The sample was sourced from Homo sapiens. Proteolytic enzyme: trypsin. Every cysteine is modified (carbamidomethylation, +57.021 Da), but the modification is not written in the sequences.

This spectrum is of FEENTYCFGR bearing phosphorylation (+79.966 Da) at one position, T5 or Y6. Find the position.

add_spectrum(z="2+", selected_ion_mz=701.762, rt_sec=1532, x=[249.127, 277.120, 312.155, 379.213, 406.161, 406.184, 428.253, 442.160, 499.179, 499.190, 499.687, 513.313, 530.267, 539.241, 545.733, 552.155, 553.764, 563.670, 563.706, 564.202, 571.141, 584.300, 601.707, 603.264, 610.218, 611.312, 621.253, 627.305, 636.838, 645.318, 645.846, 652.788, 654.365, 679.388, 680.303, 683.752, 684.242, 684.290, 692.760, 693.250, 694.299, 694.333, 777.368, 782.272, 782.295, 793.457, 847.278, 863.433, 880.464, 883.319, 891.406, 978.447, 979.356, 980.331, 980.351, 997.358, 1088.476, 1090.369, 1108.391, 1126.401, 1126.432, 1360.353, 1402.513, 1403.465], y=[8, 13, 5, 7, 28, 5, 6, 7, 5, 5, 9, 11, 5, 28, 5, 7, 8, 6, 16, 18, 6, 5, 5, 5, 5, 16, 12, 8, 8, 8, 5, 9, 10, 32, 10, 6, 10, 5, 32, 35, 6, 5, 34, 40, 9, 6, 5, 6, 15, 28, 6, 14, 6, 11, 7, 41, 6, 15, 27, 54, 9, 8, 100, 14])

The location is Y6: FEENTY(+79.97)CFGR. The ion evidence from b5 at 621.253 and y5 at 782.272 matches a modified Y6 and not a modification on T5.

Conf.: very high, 99%
Annotated peaks:
249.127	a2
277.120	b2
379.213	y3
406.161	b3
442.160	y6^2
499.179	y7^2
539.241	y4
563.706	y8^2
621.253	b5
692.760	parent-18^2
693.250	parent-17^2
782.272	y5
883.319	y6
979.356	y7-18
980.331	y7-17
980.351	y7-18 13C
997.358	y7
1108.391	y8-18
1126.401	y8
1402.513	parent